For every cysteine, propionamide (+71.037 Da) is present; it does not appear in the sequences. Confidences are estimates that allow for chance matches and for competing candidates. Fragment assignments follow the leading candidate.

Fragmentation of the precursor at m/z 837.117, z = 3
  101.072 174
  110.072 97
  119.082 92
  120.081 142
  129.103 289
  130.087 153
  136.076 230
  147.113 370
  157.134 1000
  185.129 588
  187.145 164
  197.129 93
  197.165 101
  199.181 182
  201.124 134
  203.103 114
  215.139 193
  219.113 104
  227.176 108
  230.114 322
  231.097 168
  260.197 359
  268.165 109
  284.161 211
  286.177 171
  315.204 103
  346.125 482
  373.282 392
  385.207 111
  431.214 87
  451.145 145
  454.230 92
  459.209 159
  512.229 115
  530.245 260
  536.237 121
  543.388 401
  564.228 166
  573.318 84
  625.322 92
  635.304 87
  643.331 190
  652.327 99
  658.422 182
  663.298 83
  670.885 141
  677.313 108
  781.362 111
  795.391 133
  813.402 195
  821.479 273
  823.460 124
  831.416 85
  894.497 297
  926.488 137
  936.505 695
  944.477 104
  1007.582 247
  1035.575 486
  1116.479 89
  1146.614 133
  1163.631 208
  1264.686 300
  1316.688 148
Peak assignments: 147.113 = y1 | 260.197 = y2 | 373.282 = y3 | 187.145 = y3^2 | 543.388 = y5 | 821.479 = y7 | 936.505 = y8 | 1035.575 = y9 | 1163.631 = y10 | 1264.686 = y11 | 185.129 = b2 | 286.177 = b3 | 530.245 = b5 | 643.331 = b6 | 831.416 = b8 | 129.103 = y1-18 | 130.087 = y1-17 | 1146.614 = y10-17 | 573.318 = y10-18^2 | 268.165 = b3-18 | 625.322 = b6-18 | 813.402 = b8-18 | 926.488 = b9-18 | 157.134 = a2 | 197.129 = int IT-18 | 199.181 = int II-28 | 201.124 = int IS | 203.103 = int TE-28 | 215.139 = int IT | 227.176 = int II | 230.114 = int TQ | 231.097 = int TE | 346.125 = int TED | 451.145 = int DYDG | 459.209 = int ITED | 101.072 = immonium Q | 136.076 = immonium Y
Peptide call: AITEDISTLSTLTQVDYDGIILK (prob. 99%)
Modifications: none
Chemical formula: C111H185N25O40
Explained intensity: 73%
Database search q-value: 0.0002

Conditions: Digest: trypsin. Spectrometer: Q Exactive.